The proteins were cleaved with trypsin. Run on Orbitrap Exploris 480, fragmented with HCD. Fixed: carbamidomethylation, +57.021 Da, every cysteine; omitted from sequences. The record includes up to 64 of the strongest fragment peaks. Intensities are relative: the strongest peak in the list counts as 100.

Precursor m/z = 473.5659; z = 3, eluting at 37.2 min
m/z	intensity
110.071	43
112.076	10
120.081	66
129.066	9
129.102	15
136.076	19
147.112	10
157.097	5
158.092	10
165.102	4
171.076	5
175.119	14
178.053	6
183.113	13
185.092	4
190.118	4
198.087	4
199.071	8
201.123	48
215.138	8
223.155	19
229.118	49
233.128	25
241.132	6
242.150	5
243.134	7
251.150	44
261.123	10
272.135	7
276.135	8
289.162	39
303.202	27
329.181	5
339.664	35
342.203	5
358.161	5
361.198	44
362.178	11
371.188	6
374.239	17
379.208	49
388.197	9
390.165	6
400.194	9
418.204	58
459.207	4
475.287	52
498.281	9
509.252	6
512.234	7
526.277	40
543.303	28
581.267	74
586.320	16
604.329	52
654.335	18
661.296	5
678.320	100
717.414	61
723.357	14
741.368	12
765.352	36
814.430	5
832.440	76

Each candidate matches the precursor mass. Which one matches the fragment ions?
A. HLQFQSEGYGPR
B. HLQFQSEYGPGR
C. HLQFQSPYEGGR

Final answer: C, HLQFQSPYEGGR.

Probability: 99%
Fragment annotation: {"y6": 678.320, "y5": 581.267, "imm(F)": 120.081, "y4": 418.204, "b3": 379.208, "b2": 251.150, "b3-H2O": 361.198, "imm(H)": 110.071, "b4": 526.277, "y3": 289.162, "y7": 765.352, "y6²⁺": 339.664, "PY-CO internal": 233.128, "a2": 223.155, "imm(Y)": 136.076, "b5": 654.335, "y1": 175.119, "b6-H2O": 723.357, "b6": 741.368, "b3-NH3": 362.178, "PY internal": 261.123, "y1-NH3": 158.092, "y4-H2O": 400.194, "a4": 498.281, "QF internal": 276.135, "y9-NH3²⁺": 512.234, "y3-NH3": 272.135, "b4-NH3": 509.252, "b6²⁺": 371.188, "PYE internal": 390.165, "SP-CO internal": 157.097, "y6-NH3": 661.296, "LQ internal": 242.150, "SP internal": 185.092}